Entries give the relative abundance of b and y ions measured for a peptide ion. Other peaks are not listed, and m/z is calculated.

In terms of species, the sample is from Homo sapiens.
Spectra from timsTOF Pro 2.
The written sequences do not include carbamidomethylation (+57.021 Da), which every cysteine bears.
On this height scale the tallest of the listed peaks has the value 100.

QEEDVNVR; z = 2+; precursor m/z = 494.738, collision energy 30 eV
peak_mz 274.187, rel 75, ion y2
peak_mz 388.230, rel 81, ion y3
peak_mz 487.299, rel 100, ion y4
peak_mz 602.326, rel 11, ion y5
peak_mz 731.368, rel 75, ion y6
peak_mz 860.411, rel 10, ion y7

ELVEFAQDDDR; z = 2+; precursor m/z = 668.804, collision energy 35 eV
peak_mz 243.134, rel 77, ion b2
peak_mz 290.146, rel 19, ion y2
peak_mz 342.202, rel 50, ion b3
peak_mz 405.173, rel 30, ion y3
peak_mz 471.245, rel 56, ion b4
peak_mz 520.200, rel 56, ion y4
peak_mz 618.313, rel 47, ion b5
peak_mz 648.258, rel 100, ion y5
peak_mz 689.350, rel 10, ion b6
peak_mz 719.295, rel 79, ion y6
peak_mz 866.364, rel 42, ion y7
peak_mz 995.406, rel 11, ion y8
peak_mz 1094.475, rel 23, ion y9

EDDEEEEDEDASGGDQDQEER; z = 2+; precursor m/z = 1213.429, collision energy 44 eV
peak_mz 360.104, rel 18, ion b3
peak_mz 489.146, rel 20, ion b4
peak_mz 561.263, rel 43, ion y4
peak_mz 618.189, rel 100, ion b5
peak_mz 676.290, rel 68, ion y5
peak_mz 747.232, rel 20, ion b6
peak_mz 876.274, rel 41, ion b7
peak_mz 976.397, rel 18, ion y8
peak_mz 1033.418, rel 38, ion y9
peak_mz 1120.450, rel 20, ion y10
peak_mz 1393.440, rel 18, ion b12

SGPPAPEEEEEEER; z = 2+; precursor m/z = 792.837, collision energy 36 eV
peak_mz 304.162, rel 85, ion y2
peak_mz 339.166, rel 71, ion b4
peak_mz 410.203, rel 100, ion b5
peak_mz 562.247, rel 88, ion y4
peak_mz 691.289, rel 44, ion y5
peak_mz 765.341, rel 19, ion b8
peak_mz 1175.470, rel 25, ion y9
peak_mz 1246.507, rel 79, ion y10

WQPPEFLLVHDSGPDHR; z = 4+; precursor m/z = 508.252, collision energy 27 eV
peak_mz 312.178, rel 77, ion y2
peak_mz 315.145, rel 29, ion b2
peak_mz 392.173, rel 35, ion y7 2+
peak_mz 460.702, rel 100, ion y8 2+
peak_mz 509.251, rel 45, ion b4
peak_mz 510.236, rel 55, ion y9 2+
peak_mz 524.258, rel 29, ion y4
peak_mz 566.778, rel 55, ion y10 2+
peak_mz 581.279, rel 36, ion y5
peak_mz 623.320, rel 41, ion y11 2+
peak_mz 638.293, rel 8, ion b5
peak_mz 668.311, rel 42, ion y6
peak_mz 696.855, rel 37, ion y12 2+
peak_mz 761.376, rel 24, ion y13 2+
peak_mz 783.338, rel 33, ion y7
peak_mz 785.362, rel 51, ion b6
peak_mz 920.397, rel 8, ion y8
peak_mz 1019.465, rel 36, ion y9
peak_mz 1132.549, rel 18, ion y10

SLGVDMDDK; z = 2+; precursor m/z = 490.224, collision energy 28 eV
peak_mz 201.123, rel 4, ion b2
peak_mz 258.145, rel 7, ion b3
peak_mz 262.140, rel 14, ion y2
peak_mz 357.213, rel 2, ion b4
peak_mz 377.167, rel 24, ion y3
peak_mz 472.240, rel 5, ion b5
peak_mz 508.207, rel 15, ion y4
peak_mz 603.281, rel 3, ion b6
peak_mz 623.234, rel 29, ion y5
peak_mz 722.303, rel 11, ion y6
peak_mz 779.324, rel 100, ion y7
peak_mz 892.408, rel 2, ion y8

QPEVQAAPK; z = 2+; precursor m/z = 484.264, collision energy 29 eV
peak_mz 244.166, rel 41, ion y2
peak_mz 315.203, rel 77, ion y3
peak_mz 386.240, rel 100, ion y4
peak_mz 454.230, rel 45, ion b4
peak_mz 514.298, rel 69, ion y5
peak_mz 613.367, rel 73, ion y6
peak_mz 742.409, rel 84, ion y7